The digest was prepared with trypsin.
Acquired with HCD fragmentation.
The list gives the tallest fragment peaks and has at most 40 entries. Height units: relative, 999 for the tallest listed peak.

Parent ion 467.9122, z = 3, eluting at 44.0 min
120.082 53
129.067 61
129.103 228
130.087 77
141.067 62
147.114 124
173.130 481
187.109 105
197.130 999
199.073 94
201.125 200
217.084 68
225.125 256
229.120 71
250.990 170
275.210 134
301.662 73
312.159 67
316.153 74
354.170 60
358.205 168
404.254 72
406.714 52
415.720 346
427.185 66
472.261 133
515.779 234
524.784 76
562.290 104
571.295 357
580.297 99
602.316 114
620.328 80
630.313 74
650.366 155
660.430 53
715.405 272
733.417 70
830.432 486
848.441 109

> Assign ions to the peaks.
129.10 is y1-18; 130.09 is y1-17; 147.11 is y1; 173.13 is internal-SL-28; 197.13 is a2; 199.07 is internal-ES-18; 201.13 is internal-SL; 217.08 is internal-ES; 225.13 is b2; 229.12 is internal-LD; 275.21 is y2; 301.66 is y5-18(2+); 316.15 is internal-SLD; 354.17 is b3; 358.21 is y6-18(2+); 404.25 is y3; 415.72 is y7-18(2+); 472.26 is y8-18(2+); 515.78 is y9-18(2+); 524.78 is y9(2+); 580.30 is y10-18(2+); 602.32 is y5-18; 620.33 is y5; 715.41 is y6-18; 733.42 is y6; 830.43 is y7-18; 848.44 is y7

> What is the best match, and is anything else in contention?
(-17.03)-QLESLDLTDEKK
P(correct): 0.99

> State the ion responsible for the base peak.
The ion at m/z 197.130 is a2, corresponding to the first 2 residues (QL), charge 1+, minus CO.